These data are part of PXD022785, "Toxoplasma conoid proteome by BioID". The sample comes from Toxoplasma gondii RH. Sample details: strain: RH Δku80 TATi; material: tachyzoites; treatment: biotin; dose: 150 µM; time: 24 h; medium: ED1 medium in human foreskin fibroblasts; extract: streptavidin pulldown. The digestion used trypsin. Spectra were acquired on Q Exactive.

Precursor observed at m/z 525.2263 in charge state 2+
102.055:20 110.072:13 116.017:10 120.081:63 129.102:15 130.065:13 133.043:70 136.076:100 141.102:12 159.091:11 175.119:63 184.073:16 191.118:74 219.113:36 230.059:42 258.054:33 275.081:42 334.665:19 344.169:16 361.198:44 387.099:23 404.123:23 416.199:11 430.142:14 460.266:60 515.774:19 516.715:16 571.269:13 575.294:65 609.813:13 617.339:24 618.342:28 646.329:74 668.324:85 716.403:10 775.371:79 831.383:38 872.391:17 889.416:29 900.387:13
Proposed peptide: C(cam)NEADVWR
Confidence in the match: very strong, 99%
Mass error: -1.5 ppm; Protein: Clathrin heavy chain (BN1205_084360, B9PTE8); Protein positions: 1139-1146; Order not fixed by the main ion series: none
Identified fragments: y1 175.119, y2 361.198, y3 460.266, y4 575.294, y5 646.329, y6 775.371, y7 889.416, b2 275.081, b3 404.123, y2-NH3 344.169, y7-NH3 872.391, b2-NH3 258.054, b3-NH3 387.099, a1 133.043, prec-NH3++ 516.715, Imm-E 102.055, Imm-W 159.091